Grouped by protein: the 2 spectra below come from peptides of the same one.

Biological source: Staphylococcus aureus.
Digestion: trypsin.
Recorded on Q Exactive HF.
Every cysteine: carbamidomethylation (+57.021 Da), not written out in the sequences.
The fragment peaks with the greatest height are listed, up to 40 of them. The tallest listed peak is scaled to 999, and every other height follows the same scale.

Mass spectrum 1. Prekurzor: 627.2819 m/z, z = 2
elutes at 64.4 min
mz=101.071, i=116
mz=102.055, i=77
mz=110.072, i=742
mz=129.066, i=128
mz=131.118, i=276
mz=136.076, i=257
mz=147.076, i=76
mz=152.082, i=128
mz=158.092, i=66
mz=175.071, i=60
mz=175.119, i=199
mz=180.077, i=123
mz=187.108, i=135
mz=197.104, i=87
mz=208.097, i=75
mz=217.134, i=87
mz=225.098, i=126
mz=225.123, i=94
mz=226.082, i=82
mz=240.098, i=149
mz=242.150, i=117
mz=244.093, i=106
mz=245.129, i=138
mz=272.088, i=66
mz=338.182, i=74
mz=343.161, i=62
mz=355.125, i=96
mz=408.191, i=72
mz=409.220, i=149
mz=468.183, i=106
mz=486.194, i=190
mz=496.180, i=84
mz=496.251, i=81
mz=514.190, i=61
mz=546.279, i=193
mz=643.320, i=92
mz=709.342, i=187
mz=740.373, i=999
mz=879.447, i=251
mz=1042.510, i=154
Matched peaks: y1 (175.119) | y4 (496.251) | y5 (643.320) | y6 (740.373) | b2 (175.071) | b5 (514.190) | y1-NH3 (158.092) | b3-H2O (272.088) | b5-H2O (496.180) | a2 (147.076) | a5 (486.194) | internal SH-CO (197.104) | internal PF-CO (217.134) | internal SH (225.098) | internal PF (245.129) | internal PFY (408.191) | imm. H (110.072) | imm. Y (136.076)
Rank 1: SSDSHPFYTGR, almost certain, 99%

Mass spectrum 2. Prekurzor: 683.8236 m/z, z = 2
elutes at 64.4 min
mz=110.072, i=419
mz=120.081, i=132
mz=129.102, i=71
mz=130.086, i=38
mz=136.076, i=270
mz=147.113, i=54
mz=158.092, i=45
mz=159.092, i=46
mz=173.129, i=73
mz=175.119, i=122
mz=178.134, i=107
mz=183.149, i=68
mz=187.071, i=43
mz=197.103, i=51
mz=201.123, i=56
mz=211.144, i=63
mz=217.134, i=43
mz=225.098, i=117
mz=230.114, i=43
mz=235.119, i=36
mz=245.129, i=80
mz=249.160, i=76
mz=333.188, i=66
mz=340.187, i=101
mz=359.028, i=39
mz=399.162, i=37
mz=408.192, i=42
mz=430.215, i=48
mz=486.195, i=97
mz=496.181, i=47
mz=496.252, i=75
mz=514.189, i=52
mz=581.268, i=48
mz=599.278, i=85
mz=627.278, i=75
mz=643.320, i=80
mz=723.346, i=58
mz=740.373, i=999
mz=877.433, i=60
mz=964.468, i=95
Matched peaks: y1 (175.119) | y3 (333.188) | y4 (496.252) | y5 (643.320) | y6 (740.373) | y7 (877.433) | y8 (964.468) | b2 (201.123) | b6 (627.278) | y1-NH3 (158.092) | y6-NH3 (723.346) | y7-H2O 2+ (430.215) | a2 (173.129) | a6 (599.278) | internal SH-CO (197.103) | internal PF-CO (217.134) | internal SH (225.098) | internal HP (235.119) | internal PF (245.129) | internal PFY (408.192) | imm. H (110.072) | imm. F (120.081) | imm. Y (136.076)
Rank 1: ISSDSHPFYTGR, almost certain, 99%

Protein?
Large ribosomal subunit protein bL31B (rpmE2, P66195).

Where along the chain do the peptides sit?
ISSDSHPFYTGR (50-61), SSDSHPFYTGR (51-61).

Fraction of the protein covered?
They account for 12 of the protein's 84 residues (14%).